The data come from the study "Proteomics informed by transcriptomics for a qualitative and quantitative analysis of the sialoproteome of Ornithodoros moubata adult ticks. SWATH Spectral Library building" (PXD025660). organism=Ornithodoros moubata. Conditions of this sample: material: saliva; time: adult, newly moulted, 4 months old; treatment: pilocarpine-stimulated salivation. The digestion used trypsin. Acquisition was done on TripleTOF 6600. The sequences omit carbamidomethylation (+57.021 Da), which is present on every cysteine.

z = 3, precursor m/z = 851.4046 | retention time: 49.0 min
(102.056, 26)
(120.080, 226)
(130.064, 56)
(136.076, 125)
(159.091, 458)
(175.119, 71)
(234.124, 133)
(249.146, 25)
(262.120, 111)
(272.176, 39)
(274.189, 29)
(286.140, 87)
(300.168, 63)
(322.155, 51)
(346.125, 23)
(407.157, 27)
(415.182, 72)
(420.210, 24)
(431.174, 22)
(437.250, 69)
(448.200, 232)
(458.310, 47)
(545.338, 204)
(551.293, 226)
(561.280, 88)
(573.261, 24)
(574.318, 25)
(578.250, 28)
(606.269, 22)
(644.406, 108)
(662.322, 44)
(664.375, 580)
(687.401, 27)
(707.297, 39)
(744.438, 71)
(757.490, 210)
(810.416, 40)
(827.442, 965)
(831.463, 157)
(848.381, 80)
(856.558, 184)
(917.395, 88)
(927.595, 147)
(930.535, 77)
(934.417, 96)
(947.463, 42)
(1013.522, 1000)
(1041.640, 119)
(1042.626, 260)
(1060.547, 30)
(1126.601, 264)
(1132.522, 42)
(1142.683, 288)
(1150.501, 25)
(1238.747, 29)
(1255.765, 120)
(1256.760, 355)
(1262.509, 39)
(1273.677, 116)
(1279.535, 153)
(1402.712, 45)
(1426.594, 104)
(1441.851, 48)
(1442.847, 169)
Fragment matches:
- 175.119: y(1) +R
- 274.189: y(2) +V
- 437.250: y(3) +Y
- 551.293: y(4) +N
- 664.375: y(5) +I
- 827.442: y(6) +Y
- 1013.522: y(7) +W
- 1126.601: y(8) +L
- 1273.677: y(9) +F
- 1402.712: y(10) +E
- 286.140: b(3) +GDL
- 415.182: b(4) +E
- 578.250: b(5) +Y
- 707.297: b(6) +E
- 934.417: b(8) +NL
- 1150.501: b(10) +SE
- 1279.535: b(11) +E
- 1426.594: b(12) +F
- 810.416: y(6)-17
- 917.395: b(8)-17
- 1262.509: b(11)-17
- 272.176: internal-LW-28
- 300.168: internal-LW
- 346.125: internal-SEE
- 407.157: internal-YEN
- 102.056: imm E
- 120.080: imm F
- 136.076: imm Y
- 159.091: imm W
Proposed sequence: GDLEYENLSEEFLWYINYVR - 0.99
Modifications: none
Chemical formula: C119H166N26O37
Theoretical neutral mass: 2551.1907 Da
Error: +0.5 ppm
Matched intensity: 58%
Cleavages seen: 15 of 19
Source protein: Vitellogenin-1 (A0A1Z5LIL2)
Protein positions: 848-867
Taxon: Ornithodoros moubata
Precursor neutral mass: 2551.192 Da